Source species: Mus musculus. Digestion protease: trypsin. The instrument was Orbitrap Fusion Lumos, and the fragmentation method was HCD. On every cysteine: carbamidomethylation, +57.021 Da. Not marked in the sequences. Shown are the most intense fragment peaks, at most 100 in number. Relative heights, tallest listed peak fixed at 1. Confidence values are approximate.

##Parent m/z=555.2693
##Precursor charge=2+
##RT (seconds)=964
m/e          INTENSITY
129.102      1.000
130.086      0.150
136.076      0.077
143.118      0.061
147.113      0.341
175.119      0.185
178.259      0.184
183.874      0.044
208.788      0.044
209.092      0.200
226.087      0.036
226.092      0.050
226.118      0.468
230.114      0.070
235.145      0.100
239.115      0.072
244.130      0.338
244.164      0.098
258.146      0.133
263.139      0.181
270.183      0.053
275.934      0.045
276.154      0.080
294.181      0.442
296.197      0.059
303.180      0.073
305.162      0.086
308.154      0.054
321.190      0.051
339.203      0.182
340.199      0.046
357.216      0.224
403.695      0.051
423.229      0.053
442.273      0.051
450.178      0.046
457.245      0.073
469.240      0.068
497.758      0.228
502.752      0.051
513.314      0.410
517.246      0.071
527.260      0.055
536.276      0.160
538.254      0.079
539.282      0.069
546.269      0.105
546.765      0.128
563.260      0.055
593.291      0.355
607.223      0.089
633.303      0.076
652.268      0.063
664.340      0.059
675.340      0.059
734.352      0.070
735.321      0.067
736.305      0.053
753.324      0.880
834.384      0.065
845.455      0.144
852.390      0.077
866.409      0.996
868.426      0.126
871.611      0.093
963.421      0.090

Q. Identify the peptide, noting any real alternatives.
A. DKLCGPYEK
How sure: 0.99

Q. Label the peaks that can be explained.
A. y1-H2O+ = 129.102, y1-NH3+ = 130.086, imm. Y = 136.076, y1+ = 147.113, b2-H2O+ = 226.118, b2+ = 244.130, y2-H2O+ = 258.146, y2+ = 276.154, b3-H2O+ = 339.203, b3+ = 357.216, y8++ = 497.758, b4+ = 517.246, y4+ = 536.276, precursor-H2O++ = 546.269, precursor-NH3++ = 546.765, y5+ = 593.291, y6-H2O+ = 735.321, y6-NH3+ = 736.305, y6+ = 753.324, b7+ = 834.384, y7+ = 866.409, b8+ = 963.421

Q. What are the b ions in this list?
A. b2, b3, b4, b7 and b8.

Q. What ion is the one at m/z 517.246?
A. The ion observed at m/z 517.246 is b4+. It represents the first 4 residues (DKLC), charge 1+.

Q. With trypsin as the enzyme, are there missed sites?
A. The number of missed sites is 1: after K2.